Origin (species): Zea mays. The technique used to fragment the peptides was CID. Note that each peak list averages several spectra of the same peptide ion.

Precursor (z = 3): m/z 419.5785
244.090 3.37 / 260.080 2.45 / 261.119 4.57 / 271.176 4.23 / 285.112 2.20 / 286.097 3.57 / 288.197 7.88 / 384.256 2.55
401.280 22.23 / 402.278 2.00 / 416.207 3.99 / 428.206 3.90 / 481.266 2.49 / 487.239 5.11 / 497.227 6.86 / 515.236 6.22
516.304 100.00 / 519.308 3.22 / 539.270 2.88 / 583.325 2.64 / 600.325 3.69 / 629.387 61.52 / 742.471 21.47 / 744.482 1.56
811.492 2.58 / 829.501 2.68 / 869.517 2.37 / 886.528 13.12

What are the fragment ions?
244.090  internal ADG
260.080  internal DGS
271.176  y2-NH3
288.197  y2
384.256  y3-NH3
401.280  y3
402.278  y3 isotope
428.206  b5
487.239  a6
497.227  b6-H2O
515.236  b6
516.304  y4
629.387  y5
742.471  y6
811.492  y7-H2O
829.501  y7
886.528  y8

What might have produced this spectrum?
AIADGSLLDLLR
Conf.: 0.99

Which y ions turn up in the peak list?
y2, y3, y4, y5, y6, y7 and y8.

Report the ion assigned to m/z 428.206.
m/z 428.206 = b5; the first 5 residues (AIADG), charge 1+.